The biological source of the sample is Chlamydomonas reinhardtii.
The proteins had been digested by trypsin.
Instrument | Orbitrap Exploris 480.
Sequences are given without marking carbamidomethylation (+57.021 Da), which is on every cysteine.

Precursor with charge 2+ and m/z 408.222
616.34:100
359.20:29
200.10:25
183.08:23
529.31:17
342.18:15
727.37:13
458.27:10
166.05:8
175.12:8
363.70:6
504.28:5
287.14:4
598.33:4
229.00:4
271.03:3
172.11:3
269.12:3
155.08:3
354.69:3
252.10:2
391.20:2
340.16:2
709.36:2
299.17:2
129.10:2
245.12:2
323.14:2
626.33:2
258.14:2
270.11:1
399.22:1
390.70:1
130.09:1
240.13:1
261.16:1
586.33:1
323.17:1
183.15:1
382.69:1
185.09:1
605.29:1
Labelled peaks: 175.12 is y1, 359.20 is y3, 458.27 is y4, 529.31 is y5, 616.34 is y6, 200.10 is b2, 287.14 is b3, 245.12 is y2-NH3, 342.18 is y3-NH3, 598.33 is y6-H2O, 727.37 is y7-NH3, 363.70 is y7-H2O++, 183.08 is b2-NH3, 269.12 is b3-H2O, 270.11 is b3-NH3, 340.16 is b4-H2O, 172.11 is a2, 399.22 is precursor-H2O++, 185.09 is int(PS), 240.13 is int(SAV-H2O), 258.14 is int(SAV)
Match: AQSAVPSR [almost certain]
Formula: C33H58N12O12
Protein: FAD-binding domain-containing protein (CHLRE_16g690431v5, A8JAG1)
Observed mass: 814.429 Da
Residues whose order the peaks leave open: A1-Q2, P6-S7